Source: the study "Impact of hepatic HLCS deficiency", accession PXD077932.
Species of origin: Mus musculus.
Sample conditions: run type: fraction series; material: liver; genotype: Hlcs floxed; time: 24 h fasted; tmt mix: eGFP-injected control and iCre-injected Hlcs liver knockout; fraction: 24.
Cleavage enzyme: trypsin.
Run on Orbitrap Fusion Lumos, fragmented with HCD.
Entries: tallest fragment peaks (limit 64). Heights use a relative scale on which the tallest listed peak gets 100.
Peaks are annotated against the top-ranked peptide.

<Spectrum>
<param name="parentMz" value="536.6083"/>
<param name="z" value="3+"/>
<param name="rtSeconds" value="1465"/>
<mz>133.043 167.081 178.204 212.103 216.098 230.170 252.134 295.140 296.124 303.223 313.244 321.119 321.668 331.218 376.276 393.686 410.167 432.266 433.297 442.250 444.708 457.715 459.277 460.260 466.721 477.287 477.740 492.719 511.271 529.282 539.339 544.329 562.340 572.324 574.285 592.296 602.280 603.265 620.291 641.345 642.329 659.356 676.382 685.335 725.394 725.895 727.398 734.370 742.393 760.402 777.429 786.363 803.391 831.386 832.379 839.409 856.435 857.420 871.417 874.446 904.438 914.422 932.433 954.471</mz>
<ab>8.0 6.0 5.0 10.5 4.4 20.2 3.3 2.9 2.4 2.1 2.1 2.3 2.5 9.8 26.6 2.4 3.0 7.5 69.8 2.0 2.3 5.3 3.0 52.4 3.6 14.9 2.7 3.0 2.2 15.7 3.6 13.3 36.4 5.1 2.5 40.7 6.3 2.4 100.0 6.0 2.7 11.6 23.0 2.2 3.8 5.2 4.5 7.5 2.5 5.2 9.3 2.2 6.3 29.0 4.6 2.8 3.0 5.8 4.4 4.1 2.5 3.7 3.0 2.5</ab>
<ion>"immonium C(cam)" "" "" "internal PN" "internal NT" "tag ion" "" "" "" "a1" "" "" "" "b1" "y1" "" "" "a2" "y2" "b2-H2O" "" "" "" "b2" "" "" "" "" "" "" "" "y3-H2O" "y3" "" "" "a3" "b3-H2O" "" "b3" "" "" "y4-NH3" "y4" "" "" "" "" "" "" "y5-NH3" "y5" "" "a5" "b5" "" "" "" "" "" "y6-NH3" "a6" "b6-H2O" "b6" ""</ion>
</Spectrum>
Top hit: (+229.16)-TEC(+57.02)PNTNEGK(+229.16)
Estimated confidence: 99%
Other contenders: none found
Mods: a TMT 6/10/11-plex tag on the N-terminus, carbamidomethylation on C3 and a TMT 6/10/11-plex tag on K10 | Molecular formula: C60[13C]8H112N16[15N]2O24S | Calculated monoisotopic mass: 1606.8027 Da | Precursor error: +0.3 ppm | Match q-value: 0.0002 | Protein match: MICOS complex subunit Mic60 (Immt, Q8CAQ8) | Protein positions: 170-179 | Taxon: Mus musculus